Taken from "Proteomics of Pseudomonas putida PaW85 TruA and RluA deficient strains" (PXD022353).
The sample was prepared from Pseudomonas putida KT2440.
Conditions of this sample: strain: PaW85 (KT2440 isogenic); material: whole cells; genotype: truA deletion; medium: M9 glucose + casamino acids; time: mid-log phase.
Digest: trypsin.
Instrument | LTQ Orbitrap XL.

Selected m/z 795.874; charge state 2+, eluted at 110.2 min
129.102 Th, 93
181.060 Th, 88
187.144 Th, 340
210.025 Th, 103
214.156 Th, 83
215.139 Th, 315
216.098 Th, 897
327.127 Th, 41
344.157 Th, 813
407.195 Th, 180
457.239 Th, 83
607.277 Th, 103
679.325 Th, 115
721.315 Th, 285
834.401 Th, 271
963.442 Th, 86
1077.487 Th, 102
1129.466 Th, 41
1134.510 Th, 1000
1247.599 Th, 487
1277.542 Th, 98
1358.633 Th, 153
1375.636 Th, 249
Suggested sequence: SQQLGNELNAEMEK, probability 70%; alternatively SQQLGNELNEAMEK, probability 30%
Observed mass: 1589.733 Da
Peak assignments for the leading candidate: y1-H2O+ 129.102, b2+ 216.098, b3-NH3+ 327.127, b3+ 344.157, y3+ 407.195, b4+ 457.239, y5+ 607.277, y12-H2O++ 679.325, y6+ 721.315, y7+ 834.401, y8+ 963.442, y9+ 1077.487, y10+ 1134.510, y11+ 1247.599, y12-NH3+ 1358.633, y12+ 1375.636